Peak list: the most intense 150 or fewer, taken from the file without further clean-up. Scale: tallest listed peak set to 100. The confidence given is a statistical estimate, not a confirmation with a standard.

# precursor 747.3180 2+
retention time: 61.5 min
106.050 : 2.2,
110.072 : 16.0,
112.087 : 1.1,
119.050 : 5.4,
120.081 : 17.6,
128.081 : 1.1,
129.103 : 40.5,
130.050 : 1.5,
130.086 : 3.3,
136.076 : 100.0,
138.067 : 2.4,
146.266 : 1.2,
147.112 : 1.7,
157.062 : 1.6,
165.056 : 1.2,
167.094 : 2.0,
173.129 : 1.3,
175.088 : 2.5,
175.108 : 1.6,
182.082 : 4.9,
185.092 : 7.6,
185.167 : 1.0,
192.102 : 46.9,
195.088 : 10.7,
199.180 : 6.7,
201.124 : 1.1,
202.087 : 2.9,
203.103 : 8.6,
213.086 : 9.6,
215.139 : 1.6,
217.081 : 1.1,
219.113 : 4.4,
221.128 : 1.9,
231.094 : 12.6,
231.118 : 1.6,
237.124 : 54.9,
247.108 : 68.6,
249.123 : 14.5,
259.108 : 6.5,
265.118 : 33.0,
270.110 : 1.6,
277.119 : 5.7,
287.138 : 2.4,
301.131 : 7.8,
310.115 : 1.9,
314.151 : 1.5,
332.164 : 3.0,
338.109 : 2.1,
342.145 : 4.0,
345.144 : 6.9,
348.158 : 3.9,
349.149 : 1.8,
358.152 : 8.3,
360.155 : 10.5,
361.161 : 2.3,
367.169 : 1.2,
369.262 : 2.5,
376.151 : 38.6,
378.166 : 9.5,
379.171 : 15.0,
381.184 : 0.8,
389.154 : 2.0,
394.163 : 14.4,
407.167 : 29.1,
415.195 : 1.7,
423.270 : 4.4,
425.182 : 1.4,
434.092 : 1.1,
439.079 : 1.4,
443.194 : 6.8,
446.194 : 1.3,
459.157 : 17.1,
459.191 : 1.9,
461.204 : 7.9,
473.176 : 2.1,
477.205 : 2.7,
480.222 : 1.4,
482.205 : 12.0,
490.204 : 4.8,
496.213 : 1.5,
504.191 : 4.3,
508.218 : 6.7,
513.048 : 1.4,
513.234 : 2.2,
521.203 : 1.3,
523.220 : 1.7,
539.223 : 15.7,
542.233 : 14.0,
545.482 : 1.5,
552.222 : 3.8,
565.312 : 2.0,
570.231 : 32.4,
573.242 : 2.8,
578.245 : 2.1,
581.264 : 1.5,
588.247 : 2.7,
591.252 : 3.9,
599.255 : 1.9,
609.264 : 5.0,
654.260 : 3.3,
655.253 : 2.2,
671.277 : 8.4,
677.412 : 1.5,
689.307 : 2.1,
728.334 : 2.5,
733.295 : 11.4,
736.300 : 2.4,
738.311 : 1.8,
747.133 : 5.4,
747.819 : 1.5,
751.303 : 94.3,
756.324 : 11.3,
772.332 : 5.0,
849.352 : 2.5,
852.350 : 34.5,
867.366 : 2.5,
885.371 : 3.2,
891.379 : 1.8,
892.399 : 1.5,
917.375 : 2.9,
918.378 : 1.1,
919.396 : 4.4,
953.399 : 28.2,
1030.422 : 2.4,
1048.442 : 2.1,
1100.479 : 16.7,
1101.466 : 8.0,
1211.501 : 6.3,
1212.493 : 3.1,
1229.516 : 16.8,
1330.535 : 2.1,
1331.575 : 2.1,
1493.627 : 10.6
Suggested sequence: YTEFTTPDGHYY 0.99
PTMs: none
Molecular formula: C70H88N14O23
Intensity explained: 68%
Bonds covered: 11 of 11
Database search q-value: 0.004
Protein's organism: Homo sapiens
Explained peaks: 182.082 y1 | 345.144 y2 | 482.205 y3 | 539.223 y4 | 654.260 y5 | 751.303 y6 | 376.151 y6²⁺ | 852.350 y7 | 953.399 y8 | 477.205 y8²⁺ | 1100.479 y9 | 1229.516 y10 | 1330.535 y11 | 265.118 b2 | 394.163 b3 | 733.295 y6-H2O | 1211.501 y10-H2O | 247.108 b2-H2O | 523.220 b4-H2O | 237.124 a2 | 738.311 precursor-H2O²⁺ | 1493.627 precursor | 167.094 int. GH-CO | 175.108 int. TT-CO | 185.092 int. PD-CO | 195.088 int. GH | 203.103 int. TT | 213.086 int. PD | 221.128 int. FT-CO | 249.123 int. FT | 259.108 int. EF-H2O | 270.110 int. PDG | 277.119 int. EF | 301.131 int. HY | 310.115 int. DGH | 358.152 int. GHY | 360.155 int. TEF-H2O | 378.166 int. TEF | 407.167 int. PDGH | 473.176 int. DGHY | 570.231 int. PDGHY | 110.072 Imm-H | 120.081 Imm-F | 136.076 Imm-Y | 361.161 int. TEF-H2O+i

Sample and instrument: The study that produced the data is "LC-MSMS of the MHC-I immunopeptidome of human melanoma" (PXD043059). Derived from Homo sapiens. Sample details: extract: MHC class I immunoprecipitated peptides. Undigested sample; no protease applied. Recorded on orbitrap.